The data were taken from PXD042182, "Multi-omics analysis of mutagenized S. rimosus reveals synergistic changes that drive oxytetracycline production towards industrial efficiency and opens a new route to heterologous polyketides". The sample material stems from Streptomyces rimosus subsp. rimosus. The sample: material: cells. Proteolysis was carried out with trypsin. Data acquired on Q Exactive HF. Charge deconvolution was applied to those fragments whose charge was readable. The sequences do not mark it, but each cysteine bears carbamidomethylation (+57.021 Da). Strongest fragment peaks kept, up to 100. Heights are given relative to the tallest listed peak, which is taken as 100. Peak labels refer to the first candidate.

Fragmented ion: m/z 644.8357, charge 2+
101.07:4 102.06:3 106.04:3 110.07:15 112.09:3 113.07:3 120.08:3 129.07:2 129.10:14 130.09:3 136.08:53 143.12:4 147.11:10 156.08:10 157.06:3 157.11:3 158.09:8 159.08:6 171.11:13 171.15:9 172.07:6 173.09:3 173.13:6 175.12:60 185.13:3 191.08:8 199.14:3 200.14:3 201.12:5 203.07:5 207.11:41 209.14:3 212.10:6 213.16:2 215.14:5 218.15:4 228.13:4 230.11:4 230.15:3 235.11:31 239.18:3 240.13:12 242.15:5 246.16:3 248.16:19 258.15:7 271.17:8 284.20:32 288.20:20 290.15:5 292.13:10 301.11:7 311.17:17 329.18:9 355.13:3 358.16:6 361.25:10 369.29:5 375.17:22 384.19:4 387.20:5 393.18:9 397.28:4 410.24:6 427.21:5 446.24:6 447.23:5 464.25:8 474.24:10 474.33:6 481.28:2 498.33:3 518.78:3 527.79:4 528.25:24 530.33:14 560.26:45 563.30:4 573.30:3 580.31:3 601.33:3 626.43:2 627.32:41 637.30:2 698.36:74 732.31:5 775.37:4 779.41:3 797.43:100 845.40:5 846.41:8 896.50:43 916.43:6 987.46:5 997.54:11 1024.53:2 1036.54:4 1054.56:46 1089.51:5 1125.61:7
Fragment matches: 175.12 (y1 +R); 290.15 (y2 +D); 427.21 (y3 +H); 528.25 (y4 +T); 627.32 (y5 +V); 698.36 (y6 +A); 797.43 (y7 +V); 896.50 (y8 +V); 997.54 (y9 +T); 1054.56 (y10 +G); 527.79 (y10 2+); 1125.61 (y11 +A); 563.30 (y11 2+); 235.11 (b2 +YA); 292.13 (b3 +G); 393.18 (b4 +T); 157.11 (y1-H2O); 158.09 (y1-NH3); 518.78 (y10-H2O 2+); 375.17 (b4-H2O); 474.24 (b5-H2O); 573.30 (b6-H2O); 207.11 (a2); 101.07 (internal AG-CO); 129.07 (internal AG); 143.12 (internal VA-CO); 159.08 (internal GT); 171.11 (internal VA); 171.15 (internal VV-CO); 173.13 (internal TV-CO); 199.14 (internal VV); 201.12 (internal TV); 212.10 (internal AGT-H2O); 230.11 (internal AGT); 240.13 (internal GTV-H2O); 258.15 (internal GTV); 329.18 (internal AGTV); 110.07 (imm. H); 112.09 (imm. R-NH3); 136.08 (imm. Y)
Candidate peptides:
#1 YAGTVVAVTHDR (99%)
PTMs: none
Monoisotopic mass: 1287.6571 Da
Precursor error: -0.2 ppm
Matched intensity: 64%
Backbone bonds with an ion: 11 of 11
Species: Streptomyces rimosus
Observed mass: 1287.657 Da
Residues the ladder does not order: none